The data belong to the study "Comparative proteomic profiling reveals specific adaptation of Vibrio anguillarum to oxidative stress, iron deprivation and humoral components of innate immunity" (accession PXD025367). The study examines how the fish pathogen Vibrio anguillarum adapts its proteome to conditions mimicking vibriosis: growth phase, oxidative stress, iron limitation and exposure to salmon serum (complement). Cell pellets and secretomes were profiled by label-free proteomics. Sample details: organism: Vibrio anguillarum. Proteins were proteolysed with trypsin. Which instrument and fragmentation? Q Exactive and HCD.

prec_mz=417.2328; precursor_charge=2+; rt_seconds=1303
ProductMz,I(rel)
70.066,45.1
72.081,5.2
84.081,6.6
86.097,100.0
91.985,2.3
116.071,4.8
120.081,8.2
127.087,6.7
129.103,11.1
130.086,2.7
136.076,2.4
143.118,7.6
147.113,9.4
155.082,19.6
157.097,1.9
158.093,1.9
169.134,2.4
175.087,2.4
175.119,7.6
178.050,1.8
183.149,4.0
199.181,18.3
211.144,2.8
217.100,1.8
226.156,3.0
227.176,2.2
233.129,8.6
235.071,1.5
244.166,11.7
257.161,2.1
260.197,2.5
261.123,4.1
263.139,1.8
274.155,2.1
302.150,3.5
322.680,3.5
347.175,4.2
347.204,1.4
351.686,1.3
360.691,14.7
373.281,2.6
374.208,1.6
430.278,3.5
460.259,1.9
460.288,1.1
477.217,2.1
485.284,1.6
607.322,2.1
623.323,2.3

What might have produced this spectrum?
{"LPYLCPK": "99%"}

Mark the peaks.
86.10 → L/I immonium
70.07 → P immonium
360.69 → y6^2
244.17 → y2
129.10 → y1-H2O
147.11 → y1
233.13 → int. PY-CO
84.08 → K-NH3 immonium
347.18 → y3
261.12 → int. PY
183.15 → a2
226.16 → y2-H2O
211.14 → b2
130.09 → y1-NH3
136.08 → Y immonium
623.32 → y5
477.22 → int. PYLC
460.26 → y4
217.10 → int. LC
374.21 → b3